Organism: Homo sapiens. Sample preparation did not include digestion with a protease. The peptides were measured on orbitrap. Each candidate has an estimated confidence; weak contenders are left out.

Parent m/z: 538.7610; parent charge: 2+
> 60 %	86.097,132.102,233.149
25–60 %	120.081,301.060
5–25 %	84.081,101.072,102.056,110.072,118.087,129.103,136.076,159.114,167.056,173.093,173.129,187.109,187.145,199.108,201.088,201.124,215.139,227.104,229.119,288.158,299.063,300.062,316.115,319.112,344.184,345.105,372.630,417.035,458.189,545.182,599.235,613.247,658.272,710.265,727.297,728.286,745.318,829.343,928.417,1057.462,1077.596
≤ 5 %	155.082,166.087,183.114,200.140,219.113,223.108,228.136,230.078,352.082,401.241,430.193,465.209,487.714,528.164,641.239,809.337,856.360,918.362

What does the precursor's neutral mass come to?
From (m/z − 1.00728) × 2 we get 1075.507 Da.

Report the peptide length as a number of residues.
Residue count: 10.

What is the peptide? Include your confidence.
AEDDNISVTI
Assignment confidence: almost certain, 99%
Close rivals: none found

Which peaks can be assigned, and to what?
86.097	L/I immonium
233.149	y2
132.102	y1
173.093	a2
201.088	b2
727.297	b7-H2O
215.139	y2-H2O
545.182	b5
345.105	internal DDN
201.124	internal IS
658.272	b6
173.129	internal IS-CO
187.109	internal SV
288.158	internal SVT
102.056	E immonium
728.286	b7-NH3
316.115	b3
159.114	internal SV-CO
458.189	internal DDNI
401.241	y4-H2O
430.193	internal DNIS
641.239	b6-NH3
528.164	b5-NH3
228.136	internal NI
183.114	internal IS-H2O
230.078	internal DN
200.140	internal NI-CO

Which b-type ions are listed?
b2, b3, b5 and b6.

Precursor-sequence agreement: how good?
The m/z should be 538.7589 in theory, so the error is +3.8 ppm.